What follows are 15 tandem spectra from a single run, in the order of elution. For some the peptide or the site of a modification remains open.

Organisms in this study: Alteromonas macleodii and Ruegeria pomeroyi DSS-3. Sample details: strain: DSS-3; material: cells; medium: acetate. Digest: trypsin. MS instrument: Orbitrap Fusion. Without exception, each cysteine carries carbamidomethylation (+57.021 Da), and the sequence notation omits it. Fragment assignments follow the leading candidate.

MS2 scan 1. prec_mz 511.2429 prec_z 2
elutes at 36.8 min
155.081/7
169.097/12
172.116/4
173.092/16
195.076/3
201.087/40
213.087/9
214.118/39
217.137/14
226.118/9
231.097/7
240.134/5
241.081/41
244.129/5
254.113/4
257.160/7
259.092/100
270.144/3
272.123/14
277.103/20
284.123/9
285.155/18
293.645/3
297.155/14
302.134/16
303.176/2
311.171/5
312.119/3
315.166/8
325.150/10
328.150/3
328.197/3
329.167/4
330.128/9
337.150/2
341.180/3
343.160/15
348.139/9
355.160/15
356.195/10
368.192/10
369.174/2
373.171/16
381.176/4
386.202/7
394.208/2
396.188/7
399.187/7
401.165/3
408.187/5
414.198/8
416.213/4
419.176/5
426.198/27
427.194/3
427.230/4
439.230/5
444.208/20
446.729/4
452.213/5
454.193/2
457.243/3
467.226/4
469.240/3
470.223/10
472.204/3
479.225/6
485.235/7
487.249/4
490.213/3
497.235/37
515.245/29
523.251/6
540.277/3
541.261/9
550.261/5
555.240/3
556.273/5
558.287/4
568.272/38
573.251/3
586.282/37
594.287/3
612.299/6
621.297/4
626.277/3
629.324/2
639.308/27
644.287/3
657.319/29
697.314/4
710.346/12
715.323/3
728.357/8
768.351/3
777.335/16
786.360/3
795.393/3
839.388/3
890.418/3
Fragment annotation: no ion series assigned
Putative IDs: unidentified

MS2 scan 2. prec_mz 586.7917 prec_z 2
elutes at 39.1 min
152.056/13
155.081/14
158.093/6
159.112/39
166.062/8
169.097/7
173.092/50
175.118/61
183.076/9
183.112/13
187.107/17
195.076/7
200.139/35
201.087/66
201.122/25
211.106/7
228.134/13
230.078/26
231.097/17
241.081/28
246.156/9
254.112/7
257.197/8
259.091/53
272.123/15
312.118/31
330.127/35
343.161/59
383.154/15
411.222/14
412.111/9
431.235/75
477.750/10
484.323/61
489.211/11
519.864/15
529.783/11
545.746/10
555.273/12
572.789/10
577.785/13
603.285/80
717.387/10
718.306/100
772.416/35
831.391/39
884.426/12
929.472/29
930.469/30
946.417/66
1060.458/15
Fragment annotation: no ion series assigned
Putative IDs: unknown
Some peaks fit a peptide that may have been co-isolated: INDIDGDGQAR/2 at m/z 587.28, with y(1) = 175.118, b(2) = 228.134, y(2) = 246.156, b(3) = 343.161, y(4) = 431.235, y(6) = 603.285, y(8) = 831.391, y(9) = 946.417, y(10) = 1060.458

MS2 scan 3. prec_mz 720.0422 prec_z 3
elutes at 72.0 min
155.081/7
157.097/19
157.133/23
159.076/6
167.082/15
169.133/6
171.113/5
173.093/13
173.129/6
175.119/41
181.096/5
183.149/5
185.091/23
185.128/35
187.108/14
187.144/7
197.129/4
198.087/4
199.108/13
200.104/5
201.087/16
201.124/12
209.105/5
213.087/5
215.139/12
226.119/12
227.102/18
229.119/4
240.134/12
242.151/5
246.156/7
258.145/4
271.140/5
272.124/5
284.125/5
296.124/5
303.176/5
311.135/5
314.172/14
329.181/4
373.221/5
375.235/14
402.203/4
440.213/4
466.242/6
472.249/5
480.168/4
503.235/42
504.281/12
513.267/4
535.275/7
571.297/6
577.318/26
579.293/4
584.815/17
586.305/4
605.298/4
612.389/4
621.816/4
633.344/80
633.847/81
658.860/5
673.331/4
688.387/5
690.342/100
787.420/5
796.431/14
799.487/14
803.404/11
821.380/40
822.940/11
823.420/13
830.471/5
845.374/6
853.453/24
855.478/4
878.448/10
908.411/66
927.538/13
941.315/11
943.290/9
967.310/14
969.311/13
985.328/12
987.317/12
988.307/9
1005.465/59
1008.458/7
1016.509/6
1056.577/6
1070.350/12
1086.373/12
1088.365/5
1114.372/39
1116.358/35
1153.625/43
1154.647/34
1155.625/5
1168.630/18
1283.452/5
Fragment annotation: no ion series assigned
Putative IDs: unassigned

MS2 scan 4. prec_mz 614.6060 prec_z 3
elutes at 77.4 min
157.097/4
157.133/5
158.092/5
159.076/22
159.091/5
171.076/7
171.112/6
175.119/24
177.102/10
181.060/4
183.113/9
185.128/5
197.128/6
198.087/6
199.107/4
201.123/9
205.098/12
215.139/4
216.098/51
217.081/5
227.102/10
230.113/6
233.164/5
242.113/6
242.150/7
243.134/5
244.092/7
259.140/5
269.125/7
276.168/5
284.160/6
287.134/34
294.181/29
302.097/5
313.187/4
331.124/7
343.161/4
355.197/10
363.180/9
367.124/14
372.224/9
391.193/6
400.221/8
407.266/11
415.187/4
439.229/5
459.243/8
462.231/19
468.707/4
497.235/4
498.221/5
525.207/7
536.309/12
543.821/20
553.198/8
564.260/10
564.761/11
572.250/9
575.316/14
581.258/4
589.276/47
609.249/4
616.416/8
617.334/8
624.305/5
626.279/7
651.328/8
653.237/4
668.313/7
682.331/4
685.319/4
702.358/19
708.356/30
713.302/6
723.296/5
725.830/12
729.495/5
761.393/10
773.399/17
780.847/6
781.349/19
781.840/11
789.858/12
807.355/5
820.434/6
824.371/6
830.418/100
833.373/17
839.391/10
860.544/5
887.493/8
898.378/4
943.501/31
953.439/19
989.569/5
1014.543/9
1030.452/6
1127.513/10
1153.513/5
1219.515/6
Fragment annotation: no ion series assigned
Putative IDs: unidentified
Some peaks fit a peptide that may have been co-isolated: SGAALGALPEGMR/2 at m/z 615.32, with y(1) = 175.119, b(3) = 216.098, b(4) = 287.134, y(3) = 363.180, b(5) = 400.221, y(5) = 589.276, y(6) = 702.358, y(7) = 773.399, y(8) = 830.418, y(9) = 943.501, y(10) = 1014.543

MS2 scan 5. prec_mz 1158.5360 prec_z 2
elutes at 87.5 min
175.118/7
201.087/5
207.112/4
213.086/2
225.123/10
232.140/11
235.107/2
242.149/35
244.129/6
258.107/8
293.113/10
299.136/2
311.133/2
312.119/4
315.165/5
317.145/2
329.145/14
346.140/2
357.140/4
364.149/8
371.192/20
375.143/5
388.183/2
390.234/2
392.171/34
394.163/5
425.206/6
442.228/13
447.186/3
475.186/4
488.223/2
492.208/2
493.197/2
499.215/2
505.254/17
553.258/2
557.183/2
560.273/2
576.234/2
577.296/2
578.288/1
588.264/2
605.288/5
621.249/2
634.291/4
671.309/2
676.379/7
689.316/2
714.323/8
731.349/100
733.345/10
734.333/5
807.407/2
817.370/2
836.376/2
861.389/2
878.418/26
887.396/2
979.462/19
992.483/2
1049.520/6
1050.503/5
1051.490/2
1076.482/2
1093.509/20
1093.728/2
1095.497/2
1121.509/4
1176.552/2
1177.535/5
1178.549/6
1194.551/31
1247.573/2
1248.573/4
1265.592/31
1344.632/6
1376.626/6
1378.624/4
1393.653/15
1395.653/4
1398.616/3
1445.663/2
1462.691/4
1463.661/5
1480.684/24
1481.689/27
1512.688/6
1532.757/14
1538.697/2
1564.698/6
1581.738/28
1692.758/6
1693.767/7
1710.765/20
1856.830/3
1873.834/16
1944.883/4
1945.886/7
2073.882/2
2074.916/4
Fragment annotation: no ion series assigned
Putative IDs: no reliable match
Some peaks fit a peptide that may have been co-isolated: LQEAYETSQATNTFPEICGR/2 at m/z 1158.03, with y(1) = 175.118, y(2) = 232.140, b(2) = 242.149, b(3) = 371.192, y(3) = 392.171, b(4) = 442.228, y(4) = 505.254, b(5) = 605.288, y(6) = 731.349, b(6) = 734.333, y(7) = 878.418, y(8) = 979.462, y(9) = 1093.509, b(10) = 1121.509, y(10) = 1194.551, y(11) = 1265.592, y(12) = 1393.653, y(13) = 1480.684, y(14) = 1581.738, y(15) = 1710.765, y(16) = 1873.834, y(17) = 1944.883

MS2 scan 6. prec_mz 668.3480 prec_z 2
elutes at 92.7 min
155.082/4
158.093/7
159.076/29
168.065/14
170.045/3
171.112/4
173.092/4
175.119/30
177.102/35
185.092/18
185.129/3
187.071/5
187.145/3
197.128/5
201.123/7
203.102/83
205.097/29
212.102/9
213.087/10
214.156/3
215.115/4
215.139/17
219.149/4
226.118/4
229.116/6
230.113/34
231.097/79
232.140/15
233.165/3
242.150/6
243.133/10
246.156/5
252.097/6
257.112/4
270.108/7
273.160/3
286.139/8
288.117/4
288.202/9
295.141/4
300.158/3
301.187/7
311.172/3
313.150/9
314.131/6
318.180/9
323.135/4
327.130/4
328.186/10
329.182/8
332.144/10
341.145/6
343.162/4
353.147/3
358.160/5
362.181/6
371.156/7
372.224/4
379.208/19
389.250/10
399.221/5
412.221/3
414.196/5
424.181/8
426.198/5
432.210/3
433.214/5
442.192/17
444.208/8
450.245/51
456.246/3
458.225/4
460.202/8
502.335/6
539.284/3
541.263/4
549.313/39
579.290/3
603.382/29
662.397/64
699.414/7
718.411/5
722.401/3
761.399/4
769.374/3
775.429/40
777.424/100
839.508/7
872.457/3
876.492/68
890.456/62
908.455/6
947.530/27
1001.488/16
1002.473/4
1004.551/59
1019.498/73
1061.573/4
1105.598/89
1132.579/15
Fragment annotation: y(1)-NH3 = 158.093, TG internal = 159.076, AV internal = 171.112, y(1) = 175.119, DL-CO internal = 201.123, a(2) = 203.102, TGA-H2O internal = 212.102, b(2)-H2O = 213.087, y(2)-NH3 = 215.115, DL internal = 229.116, TGA internal = 230.113, b(2) = 231.097, y(2) = 232.140, ETG-H2O internal = 270.108, AVD internal = 286.139, ETG internal = 288.117, b(3)-H2O = 314.131, VDL internal = 328.186, TGAV internal = 329.182, b(3) = 332.144, GAVD internal = 343.162, y(3)-NH3 = 362.181, b(4)-H2O = 371.156, y(3) = 379.208, AVDL internal = 399.221, a(5) = 432.210, y(4)-NH3 = 433.214, b(5)-H2O = 442.192, y(4) = 450.245, b(5) = 460.202, b(6)-H2O = 541.263, y(5) = 549.313, y(6) = 662.397, b(8)-H2O = 769.374, y(7) = 777.424, y(8) = 876.492, y(9) = 947.530, y(10) = 1004.551, y(11) = 1105.598
Putative IDs:
1) TETGAVDLVAFGR | 90%
Probable second peptide in the scan: GFIEDGDTLTLR/2 at m/z 668.84, with b(2) = 205.097, y(2) = 288.202, b(3) = 318.180, y(3) = 389.250, y(4) = 502.335, y(5) = 603.382, y(6) = 718.411, y(7) = 775.429, y(8) = 890.456, y(9) = 1019.498, y(10) = 1132.579

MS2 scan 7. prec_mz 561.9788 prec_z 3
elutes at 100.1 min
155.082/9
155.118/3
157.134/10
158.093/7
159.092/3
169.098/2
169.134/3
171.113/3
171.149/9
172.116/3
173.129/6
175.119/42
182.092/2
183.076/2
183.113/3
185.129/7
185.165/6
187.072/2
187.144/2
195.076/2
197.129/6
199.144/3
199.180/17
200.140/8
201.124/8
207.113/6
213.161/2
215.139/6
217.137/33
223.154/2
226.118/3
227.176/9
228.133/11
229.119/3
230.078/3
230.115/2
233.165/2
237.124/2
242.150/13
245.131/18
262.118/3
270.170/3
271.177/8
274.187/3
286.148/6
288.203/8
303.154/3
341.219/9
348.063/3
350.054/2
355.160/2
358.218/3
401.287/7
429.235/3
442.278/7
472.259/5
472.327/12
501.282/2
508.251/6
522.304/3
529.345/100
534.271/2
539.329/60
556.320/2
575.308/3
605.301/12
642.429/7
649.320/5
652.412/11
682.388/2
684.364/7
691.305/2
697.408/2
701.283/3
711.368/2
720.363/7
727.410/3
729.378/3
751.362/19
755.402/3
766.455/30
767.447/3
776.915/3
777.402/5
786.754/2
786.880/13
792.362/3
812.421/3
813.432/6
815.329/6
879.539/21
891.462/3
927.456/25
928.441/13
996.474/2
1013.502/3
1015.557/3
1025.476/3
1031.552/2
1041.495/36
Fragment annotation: no ion series assigned
Putative IDs: no confident match
Some peaks fit a peptide that may have been co-isolated: LLDRGEAGDNIGALLR/3 at m/z 561.64, with y(1) = 175.119, b(2) = 227.176, y(2) = 288.203, y(3) = 401.287, y(4) = 472.327, y(5) = 529.345, y(6) = 642.429, b(6) = 684.364, b(7) = 755.402, b(8) = 812.421, b(9) = 927.456, b(10) = 1041.495

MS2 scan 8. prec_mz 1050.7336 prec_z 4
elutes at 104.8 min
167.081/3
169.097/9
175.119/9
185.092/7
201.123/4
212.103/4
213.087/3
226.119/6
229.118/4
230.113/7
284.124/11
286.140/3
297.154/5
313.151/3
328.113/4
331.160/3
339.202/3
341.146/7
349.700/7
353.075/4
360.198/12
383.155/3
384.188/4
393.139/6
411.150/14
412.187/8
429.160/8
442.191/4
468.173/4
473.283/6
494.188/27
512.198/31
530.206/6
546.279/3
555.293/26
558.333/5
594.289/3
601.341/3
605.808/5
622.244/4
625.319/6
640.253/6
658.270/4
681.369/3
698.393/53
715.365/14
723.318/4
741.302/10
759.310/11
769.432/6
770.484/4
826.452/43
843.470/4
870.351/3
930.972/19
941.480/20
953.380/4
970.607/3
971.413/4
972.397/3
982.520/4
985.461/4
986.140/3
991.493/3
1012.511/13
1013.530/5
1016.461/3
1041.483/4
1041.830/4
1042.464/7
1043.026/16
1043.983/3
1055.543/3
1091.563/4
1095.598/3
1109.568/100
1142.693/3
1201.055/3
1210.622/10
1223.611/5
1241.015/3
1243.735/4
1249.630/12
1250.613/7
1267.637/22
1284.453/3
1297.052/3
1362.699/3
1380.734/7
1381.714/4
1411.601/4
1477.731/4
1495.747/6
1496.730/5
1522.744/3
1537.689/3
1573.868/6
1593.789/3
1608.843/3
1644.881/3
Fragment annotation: no ion series assigned
Putative IDs: no reliable match

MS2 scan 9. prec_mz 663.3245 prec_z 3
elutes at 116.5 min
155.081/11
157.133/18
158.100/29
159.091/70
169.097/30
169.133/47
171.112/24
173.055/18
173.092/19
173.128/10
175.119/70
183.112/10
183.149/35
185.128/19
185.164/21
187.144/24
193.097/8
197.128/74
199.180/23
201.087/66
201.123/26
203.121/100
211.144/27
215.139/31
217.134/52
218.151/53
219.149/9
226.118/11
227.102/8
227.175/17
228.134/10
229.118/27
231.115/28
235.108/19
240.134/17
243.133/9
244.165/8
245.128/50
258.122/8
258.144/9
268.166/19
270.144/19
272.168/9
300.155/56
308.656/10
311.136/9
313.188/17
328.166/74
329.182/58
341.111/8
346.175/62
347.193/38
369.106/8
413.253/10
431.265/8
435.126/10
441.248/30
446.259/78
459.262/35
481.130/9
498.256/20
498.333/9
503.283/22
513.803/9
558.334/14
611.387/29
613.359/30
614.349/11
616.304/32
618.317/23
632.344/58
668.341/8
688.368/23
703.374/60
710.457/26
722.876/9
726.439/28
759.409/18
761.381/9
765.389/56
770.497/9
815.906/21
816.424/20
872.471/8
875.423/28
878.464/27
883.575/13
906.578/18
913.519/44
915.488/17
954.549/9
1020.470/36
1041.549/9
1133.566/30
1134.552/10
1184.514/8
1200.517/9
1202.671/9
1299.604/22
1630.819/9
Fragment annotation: no ion series assigned
Putative IDs: no peptide assigned
Some peaks fit a peptide that may have been co-isolated: KVAIAAGVPVIPATEVLGDDMDAIRK/4 at m/z 663.12, with b(7) = 611.387, b(8) = 710.457, b(10) = 906.578, y(10) = 1133.566, y(15) = 1630.819

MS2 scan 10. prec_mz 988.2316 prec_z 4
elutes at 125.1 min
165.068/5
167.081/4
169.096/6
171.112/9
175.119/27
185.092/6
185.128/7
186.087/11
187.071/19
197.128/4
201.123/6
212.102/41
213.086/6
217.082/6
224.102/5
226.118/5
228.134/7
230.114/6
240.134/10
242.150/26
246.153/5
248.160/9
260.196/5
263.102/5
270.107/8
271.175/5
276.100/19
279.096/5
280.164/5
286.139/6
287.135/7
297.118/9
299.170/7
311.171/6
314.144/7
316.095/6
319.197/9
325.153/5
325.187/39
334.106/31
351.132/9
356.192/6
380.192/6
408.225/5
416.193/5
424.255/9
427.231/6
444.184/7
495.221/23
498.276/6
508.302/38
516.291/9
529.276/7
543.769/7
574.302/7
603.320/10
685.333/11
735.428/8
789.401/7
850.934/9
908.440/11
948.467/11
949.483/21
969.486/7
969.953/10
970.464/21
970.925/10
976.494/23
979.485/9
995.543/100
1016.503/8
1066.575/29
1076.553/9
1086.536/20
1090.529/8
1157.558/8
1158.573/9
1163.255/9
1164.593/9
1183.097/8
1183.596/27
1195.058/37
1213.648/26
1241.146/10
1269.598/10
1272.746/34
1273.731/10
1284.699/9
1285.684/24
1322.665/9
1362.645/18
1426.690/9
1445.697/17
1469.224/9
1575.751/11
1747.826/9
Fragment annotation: no ion series assigned
Putative IDs: unidentified
Some peaks fit a peptide that may have been co-isolated: LQGGAFPGGPADFTAMCAFAPYNLPHVR/3 at m/z 988.14, with y(1) = 175.119, b(2) = 242.150, b(3) = 299.170, b(4) = 356.192, b(5) = 427.231, y(4) = 508.302, b(6) = 574.302, y(6) = 735.428, y(8) = 995.543, y(9) = 1066.575, y(10) = 1213.648, y(13) = 1575.751

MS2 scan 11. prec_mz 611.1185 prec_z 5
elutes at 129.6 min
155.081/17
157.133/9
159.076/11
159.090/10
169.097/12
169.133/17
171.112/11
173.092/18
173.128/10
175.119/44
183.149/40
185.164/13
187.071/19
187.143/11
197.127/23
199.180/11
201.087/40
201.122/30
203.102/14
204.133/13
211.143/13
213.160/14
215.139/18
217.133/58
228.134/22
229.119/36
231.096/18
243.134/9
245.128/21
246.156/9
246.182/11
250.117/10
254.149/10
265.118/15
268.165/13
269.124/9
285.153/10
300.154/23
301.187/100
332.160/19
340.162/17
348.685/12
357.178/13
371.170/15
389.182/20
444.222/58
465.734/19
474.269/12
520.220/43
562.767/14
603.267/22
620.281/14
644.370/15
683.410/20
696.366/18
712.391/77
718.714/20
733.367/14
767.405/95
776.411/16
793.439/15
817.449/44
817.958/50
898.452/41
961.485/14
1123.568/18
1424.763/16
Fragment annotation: no ion series assigned
Putative IDs: unknown

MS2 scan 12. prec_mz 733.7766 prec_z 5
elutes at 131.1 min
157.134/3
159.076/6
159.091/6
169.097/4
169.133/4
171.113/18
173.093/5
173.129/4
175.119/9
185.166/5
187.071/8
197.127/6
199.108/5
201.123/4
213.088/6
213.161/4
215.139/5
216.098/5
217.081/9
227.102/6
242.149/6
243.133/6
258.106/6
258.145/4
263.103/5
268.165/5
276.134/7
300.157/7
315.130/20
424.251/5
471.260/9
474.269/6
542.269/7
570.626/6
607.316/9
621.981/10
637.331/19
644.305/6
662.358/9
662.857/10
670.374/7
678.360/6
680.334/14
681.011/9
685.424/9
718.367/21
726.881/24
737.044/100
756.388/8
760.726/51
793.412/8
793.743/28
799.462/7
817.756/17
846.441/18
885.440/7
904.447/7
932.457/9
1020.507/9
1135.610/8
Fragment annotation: no ion series assigned
Putative IDs: no reliable match

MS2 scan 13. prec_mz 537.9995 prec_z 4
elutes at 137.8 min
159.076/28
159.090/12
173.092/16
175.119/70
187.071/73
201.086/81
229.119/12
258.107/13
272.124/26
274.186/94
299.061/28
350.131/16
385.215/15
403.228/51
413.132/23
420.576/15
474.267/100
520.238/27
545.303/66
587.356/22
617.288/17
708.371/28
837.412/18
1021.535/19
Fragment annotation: no ion series assigned
Putative IDs: not identified

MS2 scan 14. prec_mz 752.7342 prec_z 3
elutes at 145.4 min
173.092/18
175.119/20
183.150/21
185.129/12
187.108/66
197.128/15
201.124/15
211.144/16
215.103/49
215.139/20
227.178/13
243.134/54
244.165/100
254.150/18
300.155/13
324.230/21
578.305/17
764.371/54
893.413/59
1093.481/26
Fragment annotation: no ion series assigned
Putative IDs: unidentified

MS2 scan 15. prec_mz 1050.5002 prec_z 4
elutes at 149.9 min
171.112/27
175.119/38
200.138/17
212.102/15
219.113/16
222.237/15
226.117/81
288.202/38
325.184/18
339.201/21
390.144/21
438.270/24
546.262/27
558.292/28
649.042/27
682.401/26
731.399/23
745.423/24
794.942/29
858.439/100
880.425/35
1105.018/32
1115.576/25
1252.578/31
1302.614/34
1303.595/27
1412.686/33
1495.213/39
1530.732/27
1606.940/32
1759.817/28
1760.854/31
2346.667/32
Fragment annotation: no ion series assigned
Putative IDs: not identified